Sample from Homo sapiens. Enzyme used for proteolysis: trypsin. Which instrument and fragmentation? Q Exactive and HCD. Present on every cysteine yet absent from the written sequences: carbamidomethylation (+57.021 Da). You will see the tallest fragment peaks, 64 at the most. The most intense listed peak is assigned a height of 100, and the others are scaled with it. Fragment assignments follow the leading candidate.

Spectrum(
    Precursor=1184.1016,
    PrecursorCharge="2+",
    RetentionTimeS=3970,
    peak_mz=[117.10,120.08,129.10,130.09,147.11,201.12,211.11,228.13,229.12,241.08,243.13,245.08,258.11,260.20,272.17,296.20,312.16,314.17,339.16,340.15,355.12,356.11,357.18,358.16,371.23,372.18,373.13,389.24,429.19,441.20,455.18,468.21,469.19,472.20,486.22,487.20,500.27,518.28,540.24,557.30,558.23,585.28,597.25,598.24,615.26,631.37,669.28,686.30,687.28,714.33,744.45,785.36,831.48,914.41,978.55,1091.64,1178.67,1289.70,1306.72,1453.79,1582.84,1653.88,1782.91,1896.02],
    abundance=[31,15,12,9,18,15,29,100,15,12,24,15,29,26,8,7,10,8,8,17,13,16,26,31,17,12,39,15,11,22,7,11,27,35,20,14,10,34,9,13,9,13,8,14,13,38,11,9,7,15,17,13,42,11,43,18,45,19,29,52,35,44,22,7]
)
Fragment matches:
| m/z | ion |
|---|---|
| 120.08 | imm. F |
| 129.10 | y1-18 |
| 130.09 | y1-17 |
| 147.11 | y1 |
| 201.12 | int. SL |
| 211.11 | b2-17 |
| 228.13 | b2 |
| 229.12 | int. DL |
| 243.13 | int. LE |
| 245.08 | int. ED |
| 258.11 | int. QE |
| 260.20 | y2 |
| 314.17 | int. LEA |
| 339.16 | b3-18 |
| 340.15 | b3-17 |
| 355.12 | int. QED-18 |
| 357.18 | b3 |
| 358.16 | int. EDL |
| 371.23 | y3-18 |
| 372.18 | int. LEE |
| 373.13 | int. QED |
| 389.24 | y3 |
| 455.18 | b4-17 |
| 472.20 | b4 |
| 486.22 | int. QEDL |
| 487.20 | int. EDLE |
| 500.27 | y4-18 |
| 518.28 | y4 |
| 557.30 | a5 |
| 585.28 | b5 |
| 631.37 | y5 |
| 714.33 | b6 |
| 744.45 | y6 |
| 785.36 | b7 |
| 831.48 | y7 |
| 914.41 | b8 |
| 978.55 | y8 |
| 1091.64 | y9 |
| 1178.67 | y10 |
| 1289.70 | y11-17 |
| 1306.72 | y11 |
| 1453.79 | y12 |
| 1582.84 | y13 |
| 1653.88 | y14 |
| 1782.91 | y15 |
Candidate: VQEDLEAEFQSLFSLLEELK (secure, 99%)
Molecular formula: C107H167N23O37 | Calculated monoisotopic mass: 2366.1893 Da | Matched intensity: 82% | Bond coverage: 18 of 19 | Taxon: Homo sapiens | Observed mass: 2366.189 Da | Residues whose order the peaks leave open: V1-Q2